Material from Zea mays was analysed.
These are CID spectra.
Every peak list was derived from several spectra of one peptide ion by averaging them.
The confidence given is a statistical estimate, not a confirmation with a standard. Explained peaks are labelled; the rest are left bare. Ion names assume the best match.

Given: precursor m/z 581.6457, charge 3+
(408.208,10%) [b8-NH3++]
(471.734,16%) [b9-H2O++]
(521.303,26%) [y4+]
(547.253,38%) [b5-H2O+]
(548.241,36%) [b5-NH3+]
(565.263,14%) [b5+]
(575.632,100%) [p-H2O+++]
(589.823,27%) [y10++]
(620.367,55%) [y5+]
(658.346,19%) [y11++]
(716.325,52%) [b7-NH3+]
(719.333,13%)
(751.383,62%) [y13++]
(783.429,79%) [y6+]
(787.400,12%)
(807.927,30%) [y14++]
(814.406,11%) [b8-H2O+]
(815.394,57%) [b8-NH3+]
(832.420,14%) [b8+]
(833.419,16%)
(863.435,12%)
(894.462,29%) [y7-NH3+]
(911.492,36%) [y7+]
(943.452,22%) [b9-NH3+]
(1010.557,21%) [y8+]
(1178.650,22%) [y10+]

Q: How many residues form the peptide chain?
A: 15 residues long.

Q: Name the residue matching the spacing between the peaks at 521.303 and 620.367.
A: Between the peaks lies a gap of 99.064, matching valine (V), for which the residue mass is 99.068.

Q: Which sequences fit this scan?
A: QLGEHPAVQYVQVFK
Est. probability: 99%

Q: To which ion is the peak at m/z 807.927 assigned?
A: m/z 807.927 is y14++: the last 14 residues (LGEHPAVQYVQVFK), charge 2+.